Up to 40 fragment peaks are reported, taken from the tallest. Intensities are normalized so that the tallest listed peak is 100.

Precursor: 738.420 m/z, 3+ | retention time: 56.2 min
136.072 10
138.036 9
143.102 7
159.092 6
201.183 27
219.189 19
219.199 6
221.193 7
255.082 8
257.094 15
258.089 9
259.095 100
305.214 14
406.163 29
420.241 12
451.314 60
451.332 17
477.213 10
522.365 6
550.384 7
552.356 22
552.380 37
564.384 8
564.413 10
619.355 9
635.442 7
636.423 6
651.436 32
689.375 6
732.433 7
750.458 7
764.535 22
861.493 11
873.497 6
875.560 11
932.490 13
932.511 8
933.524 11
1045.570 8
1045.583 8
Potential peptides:
  [+304.2054]-NAEIEALLSSMDALK[+304.2054] | highly likely, 85%
  [+304.2054]-AVITDGDLAM[+15.9949]RDAIK[+304.2054] | less likely, 15%
Mods: an iTRAQ 8-plex tag on the N-terminus and an iTRAQ 8-plex tag on K15; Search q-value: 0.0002; Protein: Golgin-84 (Ahy_A05g023250, A0A445D2T1); Location: 341-355; Measured neutral mass: 2212.238 Da; Order not shown by the fragments: N1-I4, E5-A6, L8-M11
Ions assigned, assuming the first: 451.314 (y1); 305.214 (tag ion); 932.490 (b6); 564.413 (y2); 1045.583 (b7); 750.458 (y4); 732.433 (b4); 635.442 (y3)

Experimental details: Species sampled: Arachis hypogaea. Sample details: run type: fraction series; material: shell; extract: high-pH reversed-phase peptide fraction; itraq channels: mixed treatment conditions. enzyme=trypsin. The instrument in this experiment was TripleTOF 5600.